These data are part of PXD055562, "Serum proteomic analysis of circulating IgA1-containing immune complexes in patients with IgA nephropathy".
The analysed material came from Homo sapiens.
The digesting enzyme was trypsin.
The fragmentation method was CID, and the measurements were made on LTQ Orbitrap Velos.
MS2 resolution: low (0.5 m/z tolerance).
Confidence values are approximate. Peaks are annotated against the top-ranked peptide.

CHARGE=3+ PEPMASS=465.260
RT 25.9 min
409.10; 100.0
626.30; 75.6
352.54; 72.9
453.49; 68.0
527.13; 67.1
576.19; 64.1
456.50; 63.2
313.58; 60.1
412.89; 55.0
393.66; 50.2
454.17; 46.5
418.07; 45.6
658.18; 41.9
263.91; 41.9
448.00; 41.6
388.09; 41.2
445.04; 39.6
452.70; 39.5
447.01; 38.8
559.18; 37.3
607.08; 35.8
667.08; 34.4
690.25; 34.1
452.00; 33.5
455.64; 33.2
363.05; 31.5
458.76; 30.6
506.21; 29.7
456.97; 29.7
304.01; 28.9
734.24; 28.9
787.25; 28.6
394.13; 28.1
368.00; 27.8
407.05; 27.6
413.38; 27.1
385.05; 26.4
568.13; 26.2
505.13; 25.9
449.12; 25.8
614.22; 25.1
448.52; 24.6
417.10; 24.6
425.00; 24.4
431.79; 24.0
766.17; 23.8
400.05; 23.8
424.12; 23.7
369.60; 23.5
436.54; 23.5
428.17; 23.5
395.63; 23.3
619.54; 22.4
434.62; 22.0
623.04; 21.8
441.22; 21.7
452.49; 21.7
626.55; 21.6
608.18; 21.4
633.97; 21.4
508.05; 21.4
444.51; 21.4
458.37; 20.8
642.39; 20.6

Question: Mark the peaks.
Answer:
313.58: y6++
441.22: b7++
454.17: b4
527.13: y9++
576.19: y10++
626.30: y6

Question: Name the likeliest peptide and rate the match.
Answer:
- KDPLQWLGSPPR (prob. 90%)

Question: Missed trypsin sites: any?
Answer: Total missed: 1 (after K1).